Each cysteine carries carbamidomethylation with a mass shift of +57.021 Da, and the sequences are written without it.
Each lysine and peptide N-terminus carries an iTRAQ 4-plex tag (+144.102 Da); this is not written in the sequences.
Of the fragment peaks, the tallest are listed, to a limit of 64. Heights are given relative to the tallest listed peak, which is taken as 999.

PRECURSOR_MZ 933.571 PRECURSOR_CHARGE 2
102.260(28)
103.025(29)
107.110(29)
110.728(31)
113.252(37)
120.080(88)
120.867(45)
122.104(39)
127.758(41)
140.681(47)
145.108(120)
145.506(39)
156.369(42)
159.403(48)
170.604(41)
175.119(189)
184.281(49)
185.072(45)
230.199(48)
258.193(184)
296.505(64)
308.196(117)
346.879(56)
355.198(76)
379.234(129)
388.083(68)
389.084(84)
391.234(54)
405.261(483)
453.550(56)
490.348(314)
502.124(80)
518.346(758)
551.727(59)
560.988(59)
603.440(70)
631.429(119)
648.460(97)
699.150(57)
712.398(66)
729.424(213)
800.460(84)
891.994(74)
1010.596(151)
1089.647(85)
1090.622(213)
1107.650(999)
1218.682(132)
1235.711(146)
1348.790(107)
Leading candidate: LFLLQPPLAPSGLSLR
Certainty: secure
PTMs: only the fixed ones
Intensity explained: 77%
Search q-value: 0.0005
Protein: Rhomboid domain-containing protein 2 (Rhbdd2, Q8VEK2)
Location: 36-51
Taxon: Mus musculus
Measured neutral mass: 1865.127 Da
Fragment assignments: y11 = 1107.650, b3 = 518.346, b2 = 405.261, a3 = 490.348, y7 = 729.424, y11-NH3 = 1090.622, y1 = 175.119, b1 = 258.193, y10 = 1010.596, y12 = 1235.711, y12-NH3 = 1218.682, int(PPLA) = 379.234, cleaved tag = 145.108, b4 = 631.429, int(PPL) = 308.196, y13 = 1348.790, immonium F = 120.080, y11-H2O = 1089.647, y8 = 800.460, int(PSGL) = 355.198, y7-NH3 = 712.398, a1 = 230.199

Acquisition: Sample from Mus musculus. Conditions of this sample: material: sperm; itraq mix: Cmtm4 knockout and wild type. Digestion protease: trypsin. The peptides were measured on Q Exactive.